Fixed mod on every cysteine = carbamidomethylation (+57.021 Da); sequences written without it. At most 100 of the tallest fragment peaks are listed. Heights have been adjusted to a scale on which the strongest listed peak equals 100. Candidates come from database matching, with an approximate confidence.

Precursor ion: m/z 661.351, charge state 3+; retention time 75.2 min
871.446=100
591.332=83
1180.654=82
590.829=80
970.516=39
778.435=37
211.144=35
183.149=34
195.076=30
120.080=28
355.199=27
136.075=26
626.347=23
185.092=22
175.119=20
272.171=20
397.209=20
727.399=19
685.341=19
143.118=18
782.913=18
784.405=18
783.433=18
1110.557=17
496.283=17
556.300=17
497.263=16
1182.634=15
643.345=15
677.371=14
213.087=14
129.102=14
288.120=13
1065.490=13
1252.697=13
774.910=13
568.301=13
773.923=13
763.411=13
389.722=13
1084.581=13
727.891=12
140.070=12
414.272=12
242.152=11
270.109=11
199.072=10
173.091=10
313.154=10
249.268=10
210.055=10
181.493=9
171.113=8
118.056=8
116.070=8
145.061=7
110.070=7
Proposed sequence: ETGLQTTAPLVSVEHFPR
How sure: 0.99
Modified residues: none
Explained intensity: 59%
Backbone bonds with an ion: 11 of 17
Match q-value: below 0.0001
Protein match: Uncharacterized protein (TGME49_315510, A0A125YVR2)
Protein positions: 325-342
Fragment ions: 175.119 y1, 272.171 y2, 556.300 y4, 685.341 y5, 784.405 y6, 871.446 y7, 970.516 y8, 1180.654 y10, 590.829 y10^2+, 626.347 y11^2+, 727.399 y13^2+, 288.120 b3, 782.913 y14-17^2+, 213.087 b2-18, 270.109 b3-18, 143.118 int GL-28, 171.113 int GL, 173.091 int TA, 183.149 int PL-28, 211.144 int PL, 242.152 int LQ, 110.070 Imm-H, 120.080 Imm-F, 591.332 y10^2+ 13C

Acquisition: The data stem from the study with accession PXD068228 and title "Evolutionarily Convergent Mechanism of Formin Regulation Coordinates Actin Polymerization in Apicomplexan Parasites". Source species: Toxoplasma gondii ME49. Recorded for this sample: strain: ME49; extract: in-gel tryptic digest. The proteins underwent trypsin digestion. These spectra were measured on Orbitrap Eclipse.